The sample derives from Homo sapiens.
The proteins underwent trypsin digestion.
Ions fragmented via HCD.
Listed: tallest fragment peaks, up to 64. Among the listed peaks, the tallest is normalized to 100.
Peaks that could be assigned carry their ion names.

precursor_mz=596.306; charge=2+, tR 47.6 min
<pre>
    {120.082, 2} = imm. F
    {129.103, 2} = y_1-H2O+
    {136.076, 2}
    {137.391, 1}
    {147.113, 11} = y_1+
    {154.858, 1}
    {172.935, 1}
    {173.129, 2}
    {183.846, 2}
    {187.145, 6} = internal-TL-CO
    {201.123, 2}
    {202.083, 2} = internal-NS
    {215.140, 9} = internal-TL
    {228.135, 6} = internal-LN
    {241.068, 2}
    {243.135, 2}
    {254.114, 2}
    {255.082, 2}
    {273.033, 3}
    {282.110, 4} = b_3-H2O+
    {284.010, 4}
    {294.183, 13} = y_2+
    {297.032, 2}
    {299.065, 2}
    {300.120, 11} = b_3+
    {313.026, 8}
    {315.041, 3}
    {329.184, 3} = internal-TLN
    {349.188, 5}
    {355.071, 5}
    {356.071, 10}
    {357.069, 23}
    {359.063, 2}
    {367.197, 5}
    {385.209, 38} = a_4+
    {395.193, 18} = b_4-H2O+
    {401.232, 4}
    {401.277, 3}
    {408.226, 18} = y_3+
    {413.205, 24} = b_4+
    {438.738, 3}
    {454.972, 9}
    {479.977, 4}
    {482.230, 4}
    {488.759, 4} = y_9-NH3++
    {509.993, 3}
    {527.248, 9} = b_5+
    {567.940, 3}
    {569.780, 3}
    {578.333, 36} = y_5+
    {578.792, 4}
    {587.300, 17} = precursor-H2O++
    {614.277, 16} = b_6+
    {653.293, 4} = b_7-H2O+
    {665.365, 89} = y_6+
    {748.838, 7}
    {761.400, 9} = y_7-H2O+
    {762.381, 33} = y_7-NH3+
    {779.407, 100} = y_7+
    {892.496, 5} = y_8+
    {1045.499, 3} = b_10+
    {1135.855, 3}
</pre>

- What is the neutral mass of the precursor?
  1190.597 Da, from (m/z − 1.00728) × 2.

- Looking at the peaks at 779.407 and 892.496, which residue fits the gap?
  For a gap of 113.089, the match is leucine or isoleucine (L/I), with residue mass 113.084.

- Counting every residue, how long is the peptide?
  It has 11 residues.

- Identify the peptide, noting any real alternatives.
  (pyro)-QSTLNSGLNFK
Reliability: 99%

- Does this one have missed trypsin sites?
  No missed cleavages.